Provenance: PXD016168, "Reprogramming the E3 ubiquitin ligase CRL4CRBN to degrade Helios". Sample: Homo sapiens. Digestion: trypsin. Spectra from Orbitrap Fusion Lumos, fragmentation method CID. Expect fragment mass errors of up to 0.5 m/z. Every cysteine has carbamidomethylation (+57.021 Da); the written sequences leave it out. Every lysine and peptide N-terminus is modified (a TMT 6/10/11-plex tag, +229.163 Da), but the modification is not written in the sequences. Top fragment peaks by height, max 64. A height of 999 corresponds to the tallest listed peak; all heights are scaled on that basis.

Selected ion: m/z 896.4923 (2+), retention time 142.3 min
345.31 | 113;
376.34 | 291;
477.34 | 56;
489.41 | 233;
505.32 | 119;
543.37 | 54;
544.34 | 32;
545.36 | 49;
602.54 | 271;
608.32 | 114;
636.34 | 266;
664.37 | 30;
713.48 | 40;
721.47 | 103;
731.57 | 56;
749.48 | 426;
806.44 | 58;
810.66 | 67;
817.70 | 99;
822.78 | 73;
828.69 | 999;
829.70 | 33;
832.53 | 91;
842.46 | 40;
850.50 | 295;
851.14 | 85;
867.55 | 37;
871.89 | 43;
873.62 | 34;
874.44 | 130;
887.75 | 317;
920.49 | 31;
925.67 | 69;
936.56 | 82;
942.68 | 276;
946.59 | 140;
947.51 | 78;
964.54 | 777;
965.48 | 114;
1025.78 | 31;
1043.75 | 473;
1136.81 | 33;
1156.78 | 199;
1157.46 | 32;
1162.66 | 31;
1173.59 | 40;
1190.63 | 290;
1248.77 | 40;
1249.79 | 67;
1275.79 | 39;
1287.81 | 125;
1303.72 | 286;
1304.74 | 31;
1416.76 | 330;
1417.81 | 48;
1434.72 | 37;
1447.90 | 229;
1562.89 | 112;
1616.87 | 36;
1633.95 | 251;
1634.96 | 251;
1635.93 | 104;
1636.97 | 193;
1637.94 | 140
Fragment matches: b1 (345.31), y1 (376.34), a2 (477.34), y2 (489.41), b2 (505.32), y3 (602.54), a3 (608.32), b3 (636.34), y4-18 (713.48), a4 (721.47), y4 (731.57), b4 (749.48), y5-18 (810.66), y5 (828.69), y5 13C (829.70), b5-18 (832.53), b5 (850.50), prec-18^2+ (887.75), y6-17 (925.67), a6 (936.56), y6 (942.68), b6-18 (946.59), b6 (964.54), b6 13C (965.48), y7-18 (1025.78), y7 (1043.75), y8 (1156.78), a8 (1162.66), b8-17 (1173.59), b8 (1190.63), a9 (1275.79), y9 (1287.81), b9 (1303.72), b9 13C (1304.74), b10 (1416.76), b10 13C (1417.81), y10 (1447.90)
Peptide call: DCMLTNPELLK, firm, 99%
Formula: C72[13C]8H136N16[15N]2O23S2 | Precursor mass error: +1.4 ppm | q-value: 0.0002 | Protein: Gamma-tubulin complex component 2 (TUBGCP2, Q9BSJ2) | Protein's organism: Homo sapiens | Precursor neutral mass: 1790.970 Da